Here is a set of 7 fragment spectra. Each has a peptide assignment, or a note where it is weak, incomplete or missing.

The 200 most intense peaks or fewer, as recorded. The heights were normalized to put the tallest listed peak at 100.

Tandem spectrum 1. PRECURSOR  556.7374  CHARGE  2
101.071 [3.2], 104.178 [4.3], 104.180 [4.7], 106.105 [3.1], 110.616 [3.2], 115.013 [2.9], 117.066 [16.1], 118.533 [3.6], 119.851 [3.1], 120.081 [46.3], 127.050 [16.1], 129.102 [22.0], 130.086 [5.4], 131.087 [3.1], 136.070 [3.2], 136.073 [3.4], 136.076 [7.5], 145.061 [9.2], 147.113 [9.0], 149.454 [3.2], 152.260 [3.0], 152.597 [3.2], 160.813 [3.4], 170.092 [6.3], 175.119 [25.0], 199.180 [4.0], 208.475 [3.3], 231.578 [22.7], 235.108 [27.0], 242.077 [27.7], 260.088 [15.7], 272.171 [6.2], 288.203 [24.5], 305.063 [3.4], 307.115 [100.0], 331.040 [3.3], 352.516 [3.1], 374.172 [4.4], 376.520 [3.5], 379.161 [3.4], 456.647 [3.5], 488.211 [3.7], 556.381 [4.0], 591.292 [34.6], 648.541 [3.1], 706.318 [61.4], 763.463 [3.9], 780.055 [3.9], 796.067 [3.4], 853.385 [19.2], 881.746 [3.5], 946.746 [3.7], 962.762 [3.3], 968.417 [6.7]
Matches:
  GSDFDC[Carbamidomethyl]E[Methyl]LR (prob. 90%)
Precursor error: -0.2 ppm | Matched intensity: 49%
Annotation:
  117.066 a2
  120.081 F immonium
  127.050 b2-H2O
  145.061 b2
  175.119 y1
  242.077 b3-H2O
  260.088 b3
  288.203 y2
  591.292 y4
  706.318 y5
  853.385 y6
  968.417 y7

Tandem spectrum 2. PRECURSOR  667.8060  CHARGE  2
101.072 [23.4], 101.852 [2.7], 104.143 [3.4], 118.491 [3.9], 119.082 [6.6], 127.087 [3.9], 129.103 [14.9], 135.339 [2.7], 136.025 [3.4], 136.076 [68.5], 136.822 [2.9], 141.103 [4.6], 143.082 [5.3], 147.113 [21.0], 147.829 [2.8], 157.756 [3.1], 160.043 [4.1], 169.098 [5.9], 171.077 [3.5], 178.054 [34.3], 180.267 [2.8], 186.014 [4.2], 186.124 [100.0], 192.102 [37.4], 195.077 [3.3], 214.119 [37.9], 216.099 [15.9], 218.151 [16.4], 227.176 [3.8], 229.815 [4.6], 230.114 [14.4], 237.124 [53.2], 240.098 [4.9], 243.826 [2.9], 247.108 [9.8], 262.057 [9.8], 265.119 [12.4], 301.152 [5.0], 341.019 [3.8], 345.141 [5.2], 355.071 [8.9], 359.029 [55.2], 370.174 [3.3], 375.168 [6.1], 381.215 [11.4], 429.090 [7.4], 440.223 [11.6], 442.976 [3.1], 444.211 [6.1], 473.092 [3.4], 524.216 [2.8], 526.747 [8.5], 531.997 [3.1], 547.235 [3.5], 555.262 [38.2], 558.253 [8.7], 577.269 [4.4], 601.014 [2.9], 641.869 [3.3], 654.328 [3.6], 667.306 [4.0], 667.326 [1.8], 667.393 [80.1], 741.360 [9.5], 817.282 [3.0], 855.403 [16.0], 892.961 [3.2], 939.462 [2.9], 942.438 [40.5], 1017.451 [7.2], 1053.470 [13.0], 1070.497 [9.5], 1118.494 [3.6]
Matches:
  YTQSNSVC[Propionamide]YAK (prob. 90%)
Precursor error: +0.1 ppm | Matched intensity: 41%
Annotation:
  101.072 Q immonium
  129.103 y1-H2O
  136.076 Y immonium
  147.113 y1
  218.151 y2
  237.124 a2
  247.108 b2-H2O
  265.119 b2
  301.152 internal NSV
  375.168 b3-H2O
  381.215 y3
  524.216 internal SVC[Propionamide]Y
  526.747 y9-H2O(2+)
  555.262 y4
  577.269 y10-H2O(2+)
  654.328 y5
  741.360 y6
  855.403 y7
  942.438 y8
  1053.470 y9-NH3
  1070.497 y9

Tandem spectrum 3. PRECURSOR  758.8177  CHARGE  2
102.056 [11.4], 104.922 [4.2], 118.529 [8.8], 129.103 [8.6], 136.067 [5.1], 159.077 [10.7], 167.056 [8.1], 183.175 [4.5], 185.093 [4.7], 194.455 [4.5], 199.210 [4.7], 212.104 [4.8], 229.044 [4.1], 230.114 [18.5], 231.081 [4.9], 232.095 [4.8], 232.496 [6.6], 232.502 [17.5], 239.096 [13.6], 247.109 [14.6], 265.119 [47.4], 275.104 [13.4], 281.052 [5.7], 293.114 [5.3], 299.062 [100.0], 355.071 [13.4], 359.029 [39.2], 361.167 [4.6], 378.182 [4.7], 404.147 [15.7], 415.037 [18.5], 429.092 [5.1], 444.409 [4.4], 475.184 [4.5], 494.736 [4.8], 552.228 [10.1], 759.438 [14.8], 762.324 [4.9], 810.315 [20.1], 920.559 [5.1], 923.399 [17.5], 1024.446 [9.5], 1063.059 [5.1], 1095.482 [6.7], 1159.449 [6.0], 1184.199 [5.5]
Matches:
  EYEATLEEC[Propionamide]C[Carbamidomethyl]AK (prob. 90%)
Precursor error: -0.9 ppm | Matched intensity: 31%
Annotation:
  102.056 a1
  129.103 y1-H2O
  265.119 a2
  275.104 b2-H2O
  293.114 b2
  378.182 y3
  404.147 b3-H2O
  475.184 b4-H2O
  552.228 y4
  810.315 y6
  923.399 y7
  1024.446 y8
  1095.482 y9

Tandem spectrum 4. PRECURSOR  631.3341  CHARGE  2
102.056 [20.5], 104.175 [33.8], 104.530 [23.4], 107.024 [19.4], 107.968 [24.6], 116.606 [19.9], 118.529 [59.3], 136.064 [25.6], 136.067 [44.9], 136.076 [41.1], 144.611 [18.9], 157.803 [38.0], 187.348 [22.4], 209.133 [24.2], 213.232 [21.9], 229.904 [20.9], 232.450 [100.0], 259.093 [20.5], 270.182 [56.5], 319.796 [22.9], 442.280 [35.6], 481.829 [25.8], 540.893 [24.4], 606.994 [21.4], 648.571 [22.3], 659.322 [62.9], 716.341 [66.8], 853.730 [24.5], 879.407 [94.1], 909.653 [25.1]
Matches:
  GVLLYGPPGC[Propionamide]SK (prob. 35%)
  anything else (prob. 65%)
Annotation:
  136.076 Y immonium
  270.182 b3
  659.322 y6
  716.341 y7
  879.407 y8

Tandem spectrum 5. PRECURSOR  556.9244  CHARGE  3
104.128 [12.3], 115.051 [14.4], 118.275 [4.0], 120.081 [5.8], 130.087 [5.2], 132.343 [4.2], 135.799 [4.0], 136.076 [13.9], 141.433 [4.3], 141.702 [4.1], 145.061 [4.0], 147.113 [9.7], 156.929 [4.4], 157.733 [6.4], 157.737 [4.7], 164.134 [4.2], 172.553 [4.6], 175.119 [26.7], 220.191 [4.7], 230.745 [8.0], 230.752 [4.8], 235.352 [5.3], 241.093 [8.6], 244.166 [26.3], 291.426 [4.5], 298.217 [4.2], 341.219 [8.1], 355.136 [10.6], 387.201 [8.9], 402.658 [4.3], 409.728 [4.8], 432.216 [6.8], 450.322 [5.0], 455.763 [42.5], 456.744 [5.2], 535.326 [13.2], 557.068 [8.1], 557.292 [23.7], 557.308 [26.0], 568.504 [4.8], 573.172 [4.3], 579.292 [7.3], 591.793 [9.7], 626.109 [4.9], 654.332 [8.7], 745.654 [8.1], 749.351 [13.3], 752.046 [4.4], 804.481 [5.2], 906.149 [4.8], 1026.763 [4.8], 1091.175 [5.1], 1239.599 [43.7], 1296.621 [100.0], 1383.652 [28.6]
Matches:
  GGGGGSGGGGGNYR[Dimethyl]GGFNR (prob. 35%)
  anything else (prob. 65%)
Annotation:
  115.051 b2
  120.081 F immonium
  136.076 Y immonium
  145.061 internal GS
  175.119 y1
  355.136 b6-H2O
  591.793 y11(2+)
  749.351 y16(2+)
  1239.599 y12
  1296.621 y13
  1383.652 y14

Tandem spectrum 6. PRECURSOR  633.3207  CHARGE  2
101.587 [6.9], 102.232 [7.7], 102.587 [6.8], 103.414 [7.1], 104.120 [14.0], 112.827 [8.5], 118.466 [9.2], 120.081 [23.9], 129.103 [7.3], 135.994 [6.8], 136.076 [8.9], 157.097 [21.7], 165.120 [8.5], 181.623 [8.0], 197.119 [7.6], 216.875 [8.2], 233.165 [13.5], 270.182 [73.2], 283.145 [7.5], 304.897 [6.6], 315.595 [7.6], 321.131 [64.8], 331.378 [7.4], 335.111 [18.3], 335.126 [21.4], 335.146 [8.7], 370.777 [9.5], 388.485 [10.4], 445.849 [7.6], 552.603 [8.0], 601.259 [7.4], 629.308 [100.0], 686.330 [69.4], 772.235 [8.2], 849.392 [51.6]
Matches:
  GVLFYGPPGC[Propionamide]GK (prob. 35%)
  anything else (prob. 65%)
Annotation:
  120.081 F immonium
  129.103 a2
  136.076 Y immonium
  157.097 b2
  270.182 b3
  629.308 y6
  686.330 y7
  849.392 y8

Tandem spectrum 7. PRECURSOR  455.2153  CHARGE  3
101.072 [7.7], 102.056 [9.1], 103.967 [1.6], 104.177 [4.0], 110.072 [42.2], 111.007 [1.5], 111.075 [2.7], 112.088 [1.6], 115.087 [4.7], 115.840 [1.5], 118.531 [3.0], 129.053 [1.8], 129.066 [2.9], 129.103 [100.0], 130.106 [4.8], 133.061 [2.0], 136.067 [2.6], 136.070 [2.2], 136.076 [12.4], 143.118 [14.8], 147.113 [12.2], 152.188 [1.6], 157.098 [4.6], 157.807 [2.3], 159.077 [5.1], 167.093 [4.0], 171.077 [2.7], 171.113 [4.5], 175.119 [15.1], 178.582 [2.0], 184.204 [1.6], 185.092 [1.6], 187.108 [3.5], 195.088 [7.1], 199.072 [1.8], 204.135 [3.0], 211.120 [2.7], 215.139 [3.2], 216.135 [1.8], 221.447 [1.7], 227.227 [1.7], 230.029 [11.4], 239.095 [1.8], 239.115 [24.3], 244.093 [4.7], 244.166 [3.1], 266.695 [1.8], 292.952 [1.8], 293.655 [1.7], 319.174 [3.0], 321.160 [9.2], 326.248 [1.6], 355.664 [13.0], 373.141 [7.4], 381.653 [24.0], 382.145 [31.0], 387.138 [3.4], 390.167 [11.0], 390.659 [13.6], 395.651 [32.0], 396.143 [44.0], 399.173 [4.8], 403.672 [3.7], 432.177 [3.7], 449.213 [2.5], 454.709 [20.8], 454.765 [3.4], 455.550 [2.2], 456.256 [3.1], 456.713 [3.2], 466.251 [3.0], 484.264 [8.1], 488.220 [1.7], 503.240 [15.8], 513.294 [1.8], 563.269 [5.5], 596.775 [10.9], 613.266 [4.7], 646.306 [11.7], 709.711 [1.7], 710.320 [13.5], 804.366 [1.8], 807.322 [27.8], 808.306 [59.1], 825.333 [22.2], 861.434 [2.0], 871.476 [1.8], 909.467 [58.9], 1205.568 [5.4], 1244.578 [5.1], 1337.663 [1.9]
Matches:
  THTGEKPYEC[Propionamide]K (prob. 60%)
  anything else (prob. 40%)
Annotation:
  102.056 E immonium
  110.072 H immonium
  111.075 H immonium M+1
  129.103 y1-H2O
  130.106 y1-H2O M+1
  136.076 Y immonium
  147.113 y1
  211.120 a2
  239.115 b2
  321.160 y2
  355.664 y5(2+)
  449.213 precursor-H2O(3+)
  563.269 y9(2+)
  613.266 y4
  710.320 y5
  1244.578 y10-H2O

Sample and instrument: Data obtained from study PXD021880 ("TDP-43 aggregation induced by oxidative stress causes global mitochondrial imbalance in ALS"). The sample comes from Mus musculus. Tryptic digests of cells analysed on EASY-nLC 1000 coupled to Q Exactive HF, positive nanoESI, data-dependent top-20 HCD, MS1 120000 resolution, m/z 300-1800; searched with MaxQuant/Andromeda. Digest: trypsin. These spectra were measured on Q Exactive HF. Where isotope peaks gave a fragment's charge, it was converted to its singly charged m/z.